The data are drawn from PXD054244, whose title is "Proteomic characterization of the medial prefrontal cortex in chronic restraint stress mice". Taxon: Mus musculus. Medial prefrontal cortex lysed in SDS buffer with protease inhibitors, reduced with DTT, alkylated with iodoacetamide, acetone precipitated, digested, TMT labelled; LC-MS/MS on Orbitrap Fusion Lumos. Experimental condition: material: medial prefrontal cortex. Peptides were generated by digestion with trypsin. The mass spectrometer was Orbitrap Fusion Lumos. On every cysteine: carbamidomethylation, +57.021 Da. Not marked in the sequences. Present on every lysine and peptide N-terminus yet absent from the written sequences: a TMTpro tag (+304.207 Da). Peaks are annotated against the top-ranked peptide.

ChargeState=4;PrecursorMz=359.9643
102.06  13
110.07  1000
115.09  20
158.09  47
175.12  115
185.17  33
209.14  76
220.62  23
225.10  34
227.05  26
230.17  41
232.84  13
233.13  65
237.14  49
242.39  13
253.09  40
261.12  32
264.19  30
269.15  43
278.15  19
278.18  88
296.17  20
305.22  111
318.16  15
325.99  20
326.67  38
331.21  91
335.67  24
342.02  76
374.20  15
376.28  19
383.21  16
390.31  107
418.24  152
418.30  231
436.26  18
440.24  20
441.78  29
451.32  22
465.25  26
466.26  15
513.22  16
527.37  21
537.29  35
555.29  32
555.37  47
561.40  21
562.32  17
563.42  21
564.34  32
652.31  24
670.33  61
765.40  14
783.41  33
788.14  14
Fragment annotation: {"y1": 175.12, "y3": 331.21, "y4": 418.24, "y5++": 278.15, "y6": 670.33, "y6++": 335.67, "y7": 783.41, "b1": 418.30, "b2": 555.37, "b2++": 278.18, "b5++": 441.78, "y1-NH3": 158.09, "y5-H2O": 537.29, "y5-H2O++": 269.15, "y6-H2O": 652.31, "y6-H2O++": 326.67, "y7-H2O": 765.40, "y7-H2O++": 383.21, "a1": 390.31, "a2": 527.37, "int(HV-CO)": 209.14, "int(HS)": 225.10, "int(HV)": 237.14, "int(DH)": 253.09, "imm(H)": 110.07, "intact tag": 305.22}
What it could be:
1. IHVIDHSGVR (prob. 99%)
Modified residues: only the fixed ones
Molecular formula: C57[13C]7H106N18[15N]2O17
Mass error: +4.2 ppm
Intensity explained: 78%
Source protein: Tubulin-folding cofactor B (Tbcb, Q9D1E6)
Protein's organism: Mus musculus
Observed mass: 1435.828 Da
Stretches of unproven order: G8-V9